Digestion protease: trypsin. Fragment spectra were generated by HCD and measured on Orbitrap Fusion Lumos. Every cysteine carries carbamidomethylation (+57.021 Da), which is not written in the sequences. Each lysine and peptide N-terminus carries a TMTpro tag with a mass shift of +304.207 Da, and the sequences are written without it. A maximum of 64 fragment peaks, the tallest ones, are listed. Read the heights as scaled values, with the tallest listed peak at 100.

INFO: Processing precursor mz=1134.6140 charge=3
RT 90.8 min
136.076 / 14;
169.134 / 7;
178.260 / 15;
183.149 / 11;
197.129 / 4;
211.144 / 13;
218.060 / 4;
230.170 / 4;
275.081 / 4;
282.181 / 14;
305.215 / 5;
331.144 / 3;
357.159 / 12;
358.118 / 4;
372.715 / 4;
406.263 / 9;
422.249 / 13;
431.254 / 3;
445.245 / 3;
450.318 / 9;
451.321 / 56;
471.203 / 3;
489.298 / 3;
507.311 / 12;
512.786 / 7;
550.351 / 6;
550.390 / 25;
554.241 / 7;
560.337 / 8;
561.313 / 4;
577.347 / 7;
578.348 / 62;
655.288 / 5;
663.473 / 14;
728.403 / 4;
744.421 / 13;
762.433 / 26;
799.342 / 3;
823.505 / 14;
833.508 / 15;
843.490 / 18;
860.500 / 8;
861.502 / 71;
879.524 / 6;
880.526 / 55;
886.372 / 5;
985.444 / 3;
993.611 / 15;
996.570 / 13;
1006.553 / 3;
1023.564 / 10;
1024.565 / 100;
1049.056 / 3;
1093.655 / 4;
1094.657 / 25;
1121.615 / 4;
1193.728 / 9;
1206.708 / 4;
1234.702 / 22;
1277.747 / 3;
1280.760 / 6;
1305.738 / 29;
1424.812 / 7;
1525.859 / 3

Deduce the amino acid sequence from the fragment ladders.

Precursor m/z 1134.6140, charge 3+, neutral mass 3400.820 Da.

y-ion ladder, read starting at the C-terminus, from H2O plus a proton (19.018):
y1 451.321: +432.303 = K(+304.21)
y2 550.390: +99.069 = V
y3 663.473: +113.083 = L/I
y4 823.505: +160.032 = C(+57.02)
y5 880.526: +57.021 = G
y6 993.611: +113.085 = L/I
y7 1094.657: +101.046 = T
y8 1193.728: +99.071 = V
y9 1280.760: +87.032 = S
y11 1424.812: +144.052 = a mass that would fit G + S
y12 1525.859: +101.047 = T
Whole peptide (MH+) minus the last y ion: 1875.97 = a gap, not read here

Stepping through the b ions from the N-terminus, beginning from a proton (1.007):
b1 406.263: +405.256 = T with the terminal +304.21
b2 507.311: +101.048 = T
b3 578.348: +71.037 = A
b5 762.433: +184.085 = a mass that would fit P + S
b6 861.502: +99.069 = V
b7 1024.565: +163.063 = Y
b8 1121.615: +97.050 = P
b9 1234.702: +113.087 = L/I
b10 1305.738: +71.036 = A

Between the cleavages of b 1305.738 and y 1525.859, by the precursor mass: 571.24 = a gap, not read here

These steps get as far as TTA(184.085 Da)VYPLA(571.24 Da)T(144.052 Da)SVTLGCLVK, leaving the gaps open. L stands for leucine or isoleucine, which have the same mass.

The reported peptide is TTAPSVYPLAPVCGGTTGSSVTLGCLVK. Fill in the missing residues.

184.085 Da is PS, whose residues add up to 184.085.
571.24 Da is PVC(+57.02)GGT, whose residues add up to 571.242.
144.052 Da is GS, whose residues add up to 144.053.
Whole peptide: calculated 3400.823 Da, measured 3400.820.

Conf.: near certain, 99%
Assigned peaks: [(136.076, "immonium Y"), (169.134, "internal PV-CO"), (183.149, "internal PL-CO"), (197.129, "internal PV"), (211.144, "internal PL"), (218.060, "internal CG"), (275.081, "internal CGG"), (282.181, "internal PLA"), (305.215, "intact tag"), (331.144, "internal LGC"), (357.159, "internal PVC"), (406.263, "b1"), (445.245, "internal YPLA"), (451.321, "y1"), (471.203, "internal PVCGG"), (489.298, "b2-H2O"), (507.311, "b2"), (550.351, "a3"), (550.390, "y2"), (560.337, "b3-H2O"), (578.348, "b3"), (663.473, "y3"), (744.421, "b5-H2O"), (762.433, "b5"), (823.505, "y4"), (833.508, "a6"), (843.490, "b6-H2O"), (861.502, "b6"), (880.526, "y5"), (993.611, "y6"), (996.570, "a7"), (1006.553, "b7-H2O"), (1024.565, "b7"), (1049.056, "y18++"), (1094.657, "y7"), (1121.615, "b8"), (1193.728, "y8"), (1206.708, "a9"), (1234.702, "b9"), (1277.747, "a10"), (1280.760, "y9"), (1305.738, "b10"), (1424.812, "y11"), (1525.859, "y12")]